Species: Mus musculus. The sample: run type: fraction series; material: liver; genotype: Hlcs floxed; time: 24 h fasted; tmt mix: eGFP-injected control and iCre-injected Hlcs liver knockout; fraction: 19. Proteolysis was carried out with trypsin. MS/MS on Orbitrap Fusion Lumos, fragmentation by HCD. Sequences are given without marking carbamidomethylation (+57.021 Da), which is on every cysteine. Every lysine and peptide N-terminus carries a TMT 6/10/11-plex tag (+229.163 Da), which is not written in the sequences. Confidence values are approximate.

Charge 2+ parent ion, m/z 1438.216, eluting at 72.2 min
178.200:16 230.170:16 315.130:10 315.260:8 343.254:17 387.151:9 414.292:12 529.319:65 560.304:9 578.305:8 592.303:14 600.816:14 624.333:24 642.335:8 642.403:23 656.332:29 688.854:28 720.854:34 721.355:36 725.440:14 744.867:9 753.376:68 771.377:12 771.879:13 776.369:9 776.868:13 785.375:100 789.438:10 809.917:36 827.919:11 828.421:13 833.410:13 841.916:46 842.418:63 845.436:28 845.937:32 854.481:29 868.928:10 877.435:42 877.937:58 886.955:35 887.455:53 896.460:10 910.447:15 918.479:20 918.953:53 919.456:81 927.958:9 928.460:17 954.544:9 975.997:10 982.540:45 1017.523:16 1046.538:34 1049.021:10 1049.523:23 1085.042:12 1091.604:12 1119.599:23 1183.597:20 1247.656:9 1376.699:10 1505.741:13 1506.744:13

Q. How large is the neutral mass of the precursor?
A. Evaluating 2 × (m/z − 1.00728) gives 2874.417 Da.

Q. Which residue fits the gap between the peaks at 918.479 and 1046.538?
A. The interval measures 128.059 and matches glutamine (Q), residue mass 128.059.

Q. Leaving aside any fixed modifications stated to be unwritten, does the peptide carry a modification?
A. Yes (oxidation on M5).

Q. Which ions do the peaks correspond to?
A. 919.46 = b14-H2O++ iso1, 529.32 = b3, 842.42 = b12++ iso1, 877.94 = b13++ iso1, 918.95 = b14-H2O++, 841.92 = b12++, 982.54 = b7-CH4SO, 877.44 = b13++, 1046.54 = b7, 854.48 = b6-CH4SO, 1049.52 = b16++ iso1, 642.40 = b4, 1119.60 = b8-CH4SO, 918.48 = b6, 1183.60 = b8, 343.25 = b1, 928.46 = b14++ iso1, 230.17 = cleaved tag, 725.44 = b5-CH4SO, 833.41 = b12-NH3++, 1506.74 = b11-CH4SO iso1, 1505.74 = b11-CH4SO, 414.29 = b2, 789.44 = b5, 315.13 = internal DAGA, 1376.70 = b10-CH4SO, 868.93 = b13-NH3++, 1049.02 = b16++, 1247.66 = b9-CH4SO, 927.96 = b14++, 387.15 = internal QEE, 315.26 = a1

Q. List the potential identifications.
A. LADLM[Oxidation]EQHQEELATIEALDAGAVY, probability 99%

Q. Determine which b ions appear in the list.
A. b1, b2, b3, b4, b5, b6, b7, b8, b12, b13, b14 and b16.

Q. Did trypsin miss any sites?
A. There are none.

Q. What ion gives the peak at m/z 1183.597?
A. It is b8 at m/z 1183.597: the first 8 residues (LADLMEQH), charge 1+.

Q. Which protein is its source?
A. Cytosolic 10-formyltetrahydrofolate dehydrogenase (Aldh1l1, Q8R0Y6), residues 492 to 515.